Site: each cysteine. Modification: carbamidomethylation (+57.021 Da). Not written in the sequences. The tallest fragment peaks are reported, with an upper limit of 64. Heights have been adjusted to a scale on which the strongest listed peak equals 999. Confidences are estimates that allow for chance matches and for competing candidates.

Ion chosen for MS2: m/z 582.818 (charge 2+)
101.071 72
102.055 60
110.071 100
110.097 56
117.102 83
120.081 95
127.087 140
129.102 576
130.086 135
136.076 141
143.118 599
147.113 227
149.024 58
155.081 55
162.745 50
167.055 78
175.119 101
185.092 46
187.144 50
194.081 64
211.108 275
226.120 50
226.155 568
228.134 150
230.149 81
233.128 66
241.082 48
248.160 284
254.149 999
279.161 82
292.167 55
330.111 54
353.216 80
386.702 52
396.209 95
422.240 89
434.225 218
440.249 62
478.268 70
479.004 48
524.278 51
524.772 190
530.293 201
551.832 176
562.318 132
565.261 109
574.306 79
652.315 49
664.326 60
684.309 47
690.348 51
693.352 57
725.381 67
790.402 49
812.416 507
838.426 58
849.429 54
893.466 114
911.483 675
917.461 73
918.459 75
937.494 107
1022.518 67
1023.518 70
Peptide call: (+26.02)-VQVSYKGETK
Certainty: 90%
Theoretical neutral mass: 1163.6186 Da
Share of listed intensity explained: 60%
Cleavages seen: 7 of 9
Interpreted peaks:
101.071 72 Imm-Q
102.055 60 Imm-E
110.071 100 unassigned
110.097 56 unassigned
117.102 83 unassigned
120.081 95 unassigned
127.087 140 unassigned
129.102 576 y_1-H2O
130.086 135 y_1-NH3
136.076 141 Imm-Y
143.118 599 unassigned
147.113 227 y_1
149.024 58 unassigned
155.081 55 unassigned
162.745 50 unassigned
167.055 78 unassigned
175.119 101 unassigned
185.092 46 unassigned
187.144 50 unassigned
194.081 64 unassigned
211.108 275 unassigned
226.120 50 unassigned
226.155 568 a_2
228.134 150 QV internal
230.149 81 y_2-H2O
233.128 66 unassigned
241.082 48 unassigned
248.160 284 y_2
254.149 999 b_2
279.161 82 unassigned
292.167 55 YK internal
330.111 54 unassigned
353.216 80 b_3
386.702 52 unassigned
396.209 95 unassigned
422.240 89 b_4-H2O
434.225 218 y_4
440.249 62 b_4
478.268 70 VSYK internal
479.004 48 unassigned
524.278 51 unassigned
524.772 190 unassigned
530.293 201 unassigned
551.832 176 unassigned
562.318 132 y_5
565.261 109 unassigned
574.306 79 parent-NH3²⁺
652.315 49 unassigned
664.326 60 unassigned
684.309 47 unassigned
690.348 51 unassigned
693.352 57 unassigned
725.381 67 y_6
790.402 49 unassigned
812.416 507 y_7
838.426 58 unassigned
849.429 54 unassigned
893.466 114 y_8-H2O
911.483 675 y_8
917.461 73 unassigned
918.459 75 unassigned
937.494 107 unassigned
1022.518 67 y_9-NH3
1023.518 70 y_9-NH3 isotope

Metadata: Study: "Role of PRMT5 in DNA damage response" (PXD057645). Sample from Homo sapiens. The study examines PRMT5, a symmetric arginine dimethyltransferase, and its interacting nuclear and mitochondrial proteins in human cells, and evaluates arginine methylation of these partners. Conditions of this sample: treatment: untreated. The protease here was trypsin. Mass spectrometer: Orbitrap Exploris 240. Fragmentation method: HCD.